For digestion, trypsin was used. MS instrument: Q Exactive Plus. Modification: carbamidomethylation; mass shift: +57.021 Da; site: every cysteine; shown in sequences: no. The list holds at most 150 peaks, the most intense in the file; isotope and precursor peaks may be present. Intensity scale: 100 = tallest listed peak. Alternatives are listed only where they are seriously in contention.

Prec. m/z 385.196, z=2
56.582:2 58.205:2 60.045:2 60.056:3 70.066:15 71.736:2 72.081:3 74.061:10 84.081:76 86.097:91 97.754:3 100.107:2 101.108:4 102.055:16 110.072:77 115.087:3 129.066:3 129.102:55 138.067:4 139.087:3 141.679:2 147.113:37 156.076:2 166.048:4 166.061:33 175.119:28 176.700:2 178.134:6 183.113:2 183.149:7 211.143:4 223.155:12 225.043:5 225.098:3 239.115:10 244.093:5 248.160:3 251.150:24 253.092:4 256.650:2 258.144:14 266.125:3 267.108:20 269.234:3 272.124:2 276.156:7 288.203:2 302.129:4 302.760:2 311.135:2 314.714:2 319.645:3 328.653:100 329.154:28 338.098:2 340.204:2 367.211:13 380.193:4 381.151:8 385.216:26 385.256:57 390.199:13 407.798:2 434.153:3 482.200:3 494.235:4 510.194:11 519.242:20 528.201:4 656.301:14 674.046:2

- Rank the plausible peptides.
  HLQ[+0.9840]GGEK
How sure: 90%

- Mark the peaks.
  147.113 -> y1+ +K, 276.156 -> y2+ +E, 390.199 -> y4+ +GG, 519.242 -> y5+ +Q[+0.9840], 251.150 -> b2+ +HL, 380.193 -> b3+ +Q[+0.9840], 494.235 -> b5+ +GG, 129.102 -> y1-H2O+, 258.144 -> y2-H2O+, 223.155 -> a2+, 244.093 -> internal Q[+0.9840]GG, 84.081 -> imm(K-NH3), 86.097 -> imm(L/I), 101.108 -> imm(K), 102.055 -> imm(E), 110.072 -> imm(H)

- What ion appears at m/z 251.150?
  The peak at m/z 251.150 is assigned to b2+, which represents the first 2 residues (HL), charge 1+.

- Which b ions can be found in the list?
  b2, b3 and b5.

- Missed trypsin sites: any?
  There are none.

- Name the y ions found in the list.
  y1, y2, y4 and y5.